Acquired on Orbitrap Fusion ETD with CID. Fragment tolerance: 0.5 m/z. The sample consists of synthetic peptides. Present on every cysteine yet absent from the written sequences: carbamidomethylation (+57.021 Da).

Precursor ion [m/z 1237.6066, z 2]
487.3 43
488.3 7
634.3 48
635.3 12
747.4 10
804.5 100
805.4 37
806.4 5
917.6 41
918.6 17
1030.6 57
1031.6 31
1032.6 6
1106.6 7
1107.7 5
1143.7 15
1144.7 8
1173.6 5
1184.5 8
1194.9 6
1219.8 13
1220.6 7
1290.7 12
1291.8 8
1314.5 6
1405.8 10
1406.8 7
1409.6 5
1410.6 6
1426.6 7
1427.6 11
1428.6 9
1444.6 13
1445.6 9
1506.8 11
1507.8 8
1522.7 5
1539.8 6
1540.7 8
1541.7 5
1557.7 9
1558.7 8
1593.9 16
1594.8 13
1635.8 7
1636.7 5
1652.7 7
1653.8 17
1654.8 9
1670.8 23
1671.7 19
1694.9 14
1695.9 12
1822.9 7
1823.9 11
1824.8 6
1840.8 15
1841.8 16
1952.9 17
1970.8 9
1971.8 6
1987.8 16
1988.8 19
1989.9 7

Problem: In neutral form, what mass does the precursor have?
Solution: Multiplying (m/z − 1.00728) by 2 gives a neutral mass of 2473.199 Da.

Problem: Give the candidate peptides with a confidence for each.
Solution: MENYNQTSTDFILLGLFPQSR
Probability: 99%

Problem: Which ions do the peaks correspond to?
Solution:
y4	487.3
y4 iso1	488.3
y5	634.3
y5 iso1	635.3
y6	747.4
y7	804.5
y7 iso1	805.4
y8	917.6
y8 iso1	918.6
y9	1030.6
y9 iso1	1031.6
y10	1143.7
y10 iso1	1144.7
b10	1184.5
y11	1290.7
y11 iso1	1291.8
b11-NH3	1314.5
y12	1405.8
y12 iso1	1406.8
b12-H2O	1426.6
b12-NH3	1427.6
b12-NH3 iso1	1428.6
b12	1444.6
b12 iso1	1445.6
y13	1506.8
y13 iso1	1507.8
b13-H2O	1539.8
b13-NH3	1540.7
b13-NH3 iso1	1541.7
b13	1557.7
b13 iso1	1558.7
y14	1593.9
y14 iso1	1594.8
b14-H2O	1652.7
b14-NH3	1653.8
b14-NH3 iso1	1654.8
b14	1670.8
b14 iso1	1671.7
y15	1694.9
y15 iso1	1695.9
b16-NH3	1823.9
b16-NH3 iso1	1824.8
b16	1840.8
b16 iso1	1841.8